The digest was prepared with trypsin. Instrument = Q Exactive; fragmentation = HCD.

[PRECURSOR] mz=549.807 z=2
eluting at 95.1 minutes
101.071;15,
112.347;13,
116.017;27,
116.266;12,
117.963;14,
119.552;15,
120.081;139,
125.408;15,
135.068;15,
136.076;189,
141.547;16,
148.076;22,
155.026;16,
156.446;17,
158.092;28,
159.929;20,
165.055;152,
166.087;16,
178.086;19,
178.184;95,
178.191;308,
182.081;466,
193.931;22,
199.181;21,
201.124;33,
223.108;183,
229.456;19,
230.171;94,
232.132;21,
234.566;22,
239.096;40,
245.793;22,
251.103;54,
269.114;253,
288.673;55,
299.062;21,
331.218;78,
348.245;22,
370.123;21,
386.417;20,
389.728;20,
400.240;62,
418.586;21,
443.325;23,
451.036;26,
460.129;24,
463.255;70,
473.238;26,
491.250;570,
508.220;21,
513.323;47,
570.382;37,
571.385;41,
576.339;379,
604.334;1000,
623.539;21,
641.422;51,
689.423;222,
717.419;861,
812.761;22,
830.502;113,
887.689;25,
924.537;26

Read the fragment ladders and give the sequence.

The precursor is at m/z 549.807, its charge is 2+, and its neutral mass is 1097.599 Da.

The b ladder begins at 1.007 (a proton) and is read from the N-terminus:
b1 331.218: +330.211 = T with the terminal +229.16
b2 491.250: +160.032 = C(+57.02)
b3 604.334: +113.084 = L/I
b4 717.419: +113.085 = L/I
b5 830.502: +113.083 = L/I
Delta mass, final b ion to full peptide (MH+ minus water): 250.09 = tentatively S + Y, order unknown

What the steps support is [+229.1629]-TC[+57.0215]LLL[250.09]; they leave the rest open. Any L could be I.

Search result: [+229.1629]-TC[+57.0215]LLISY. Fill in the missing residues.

Gap 250.09 -> SY (250.095)
Its calculated mass is 1097.599 Da, and the precursor gives 1097.599.

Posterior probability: 98%
Fragment ions:
182.081 y_1 +Y
269.114 y_2 +S
331.218 b_1 +[+229.1629]-T
491.250 b_2 +C[+57.0215]
604.334 b_3 +L
717.419 b_4 +L
830.502 b_5 +I
251.103 y_2-H2O
473.238 b_2-H2O
463.255 a_2
576.339 a_3
689.423 a_4
201.124 int. IS
136.076 immonium Y
230.171 whole tag